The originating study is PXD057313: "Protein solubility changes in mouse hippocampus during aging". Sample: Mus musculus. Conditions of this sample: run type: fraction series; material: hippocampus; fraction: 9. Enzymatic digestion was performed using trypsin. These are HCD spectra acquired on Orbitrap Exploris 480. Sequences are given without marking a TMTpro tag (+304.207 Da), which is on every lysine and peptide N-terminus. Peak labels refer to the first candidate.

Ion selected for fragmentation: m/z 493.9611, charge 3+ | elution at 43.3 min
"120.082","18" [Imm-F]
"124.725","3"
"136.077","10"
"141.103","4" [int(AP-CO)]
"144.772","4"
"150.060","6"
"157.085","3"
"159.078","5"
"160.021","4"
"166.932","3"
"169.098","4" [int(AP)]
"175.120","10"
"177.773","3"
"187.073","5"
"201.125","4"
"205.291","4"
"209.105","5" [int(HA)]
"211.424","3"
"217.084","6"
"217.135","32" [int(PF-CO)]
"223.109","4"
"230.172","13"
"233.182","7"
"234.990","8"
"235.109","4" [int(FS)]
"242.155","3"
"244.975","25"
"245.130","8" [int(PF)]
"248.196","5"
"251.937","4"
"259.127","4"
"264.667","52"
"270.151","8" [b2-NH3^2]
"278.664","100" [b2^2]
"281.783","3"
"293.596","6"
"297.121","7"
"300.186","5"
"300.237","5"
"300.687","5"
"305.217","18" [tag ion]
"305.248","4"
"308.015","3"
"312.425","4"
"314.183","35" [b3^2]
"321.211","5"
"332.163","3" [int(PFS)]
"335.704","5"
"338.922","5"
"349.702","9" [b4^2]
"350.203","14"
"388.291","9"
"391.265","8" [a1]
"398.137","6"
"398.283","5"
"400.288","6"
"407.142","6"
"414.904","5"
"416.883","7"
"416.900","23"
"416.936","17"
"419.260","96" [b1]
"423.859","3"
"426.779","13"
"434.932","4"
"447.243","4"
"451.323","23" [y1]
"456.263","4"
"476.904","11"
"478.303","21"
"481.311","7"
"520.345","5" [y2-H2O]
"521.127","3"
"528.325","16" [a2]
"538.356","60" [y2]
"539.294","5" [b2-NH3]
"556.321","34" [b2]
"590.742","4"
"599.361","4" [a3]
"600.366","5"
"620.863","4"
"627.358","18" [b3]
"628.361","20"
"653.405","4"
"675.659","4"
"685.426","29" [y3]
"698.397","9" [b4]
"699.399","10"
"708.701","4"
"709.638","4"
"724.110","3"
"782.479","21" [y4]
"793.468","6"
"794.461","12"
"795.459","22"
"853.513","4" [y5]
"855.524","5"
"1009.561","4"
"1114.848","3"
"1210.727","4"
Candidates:
1. NHAAPFSK [99%]
Mods: only the fixed ones
Calculated monoisotopic mass: 1478.8491 Da
Bonds covered: 7 of 7
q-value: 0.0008